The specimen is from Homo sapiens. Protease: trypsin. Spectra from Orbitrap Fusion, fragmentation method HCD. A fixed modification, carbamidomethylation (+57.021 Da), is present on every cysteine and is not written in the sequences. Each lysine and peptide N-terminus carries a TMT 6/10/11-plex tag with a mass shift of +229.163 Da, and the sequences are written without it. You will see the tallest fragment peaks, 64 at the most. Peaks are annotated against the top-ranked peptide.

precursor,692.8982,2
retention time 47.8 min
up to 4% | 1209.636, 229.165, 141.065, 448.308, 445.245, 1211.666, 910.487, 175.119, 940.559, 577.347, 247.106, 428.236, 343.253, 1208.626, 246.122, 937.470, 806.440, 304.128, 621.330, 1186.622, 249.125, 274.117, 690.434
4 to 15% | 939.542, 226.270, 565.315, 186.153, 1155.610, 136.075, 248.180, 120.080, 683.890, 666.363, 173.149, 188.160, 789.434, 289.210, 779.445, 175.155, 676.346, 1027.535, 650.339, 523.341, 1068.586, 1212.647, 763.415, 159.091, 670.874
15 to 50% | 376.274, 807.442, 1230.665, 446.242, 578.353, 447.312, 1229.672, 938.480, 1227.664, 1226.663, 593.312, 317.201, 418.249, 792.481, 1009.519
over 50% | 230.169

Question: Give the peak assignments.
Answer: 376.274 = y1 +K | 447.312 = y2 +A | 578.353 = y3 +M | 792.481 = y5 +TL | 939.542 = y6 +F | 1068.586 = y7 +E | 317.201 = b1 +S | 446.242 = b2 +E | 593.312 = b3 +F | 807.442 = b5 +TL | 938.480 = b6 +M | 1009.519 = b7 +A | 428.236 = b2-H2O | 676.346 = b4-H2O | 789.434 = b5-H2O | 289.210 = a1 | 418.249 = a2 | 565.315 = a3 | 779.445 = a5 | 910.487 = a6 | 683.890 = p-H2O++ | 249.125 = internal FT | 120.080 = imm F | 230.169 = whole tag

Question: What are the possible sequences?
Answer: SEFTLMAK, probability 99%

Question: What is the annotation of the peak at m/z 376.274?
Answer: mz=376.274; ion=y1; description=the last residue (K), charge 1+